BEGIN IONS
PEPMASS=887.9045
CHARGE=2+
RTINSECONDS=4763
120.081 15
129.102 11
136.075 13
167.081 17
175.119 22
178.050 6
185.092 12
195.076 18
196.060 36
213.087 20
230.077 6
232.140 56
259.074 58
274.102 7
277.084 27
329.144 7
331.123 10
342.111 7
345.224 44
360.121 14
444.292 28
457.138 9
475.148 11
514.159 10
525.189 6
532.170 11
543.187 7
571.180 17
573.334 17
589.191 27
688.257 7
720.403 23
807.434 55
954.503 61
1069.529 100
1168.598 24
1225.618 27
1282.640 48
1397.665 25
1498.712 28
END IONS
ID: EM[Oxidation]TDGGVDFSFEVIGR 0.99
Chemical formula: C76H115N19O28S; Bonds covered: 14 of 15
Interpreted peaks: y1 175.119 | y2 232.140 | y3 345.224 | y4 444.292 | y5 573.334 | y6 720.403 | y7 807.434 | y8 954.503 | y9 1069.529 | y10 1168.598 | y11 1225.618 | y12 1282.640 | y13 1397.665 | y14 1498.712 | b2 277.084 | b2-CH4SO 213.087 | b2-H2O 259.074 | b3-H2O 360.121 | b4-H2O 475.148 | b5-H2O 532.170 | b6-H2O 589.191 | b7-H2O 688.257 | int. DGG 230.077 | int. TDG 274.102 | int. DGGV 329.144 | int. TDGG 331.123 | Imm-F 120.081

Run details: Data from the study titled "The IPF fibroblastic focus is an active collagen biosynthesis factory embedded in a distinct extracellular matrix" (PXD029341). The origin of the sample is Homo sapiens. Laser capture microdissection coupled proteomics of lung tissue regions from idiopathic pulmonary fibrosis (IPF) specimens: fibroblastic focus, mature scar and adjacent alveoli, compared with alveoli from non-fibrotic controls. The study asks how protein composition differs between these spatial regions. Sample conditions: material: lung tissue, laser capture microdissected; clinical group: idiopathic pulmonary fibrosis. Digestion protease: trypsin. The mass spectrometer used was Q Exactive HF, with HCD as the fragmentation method.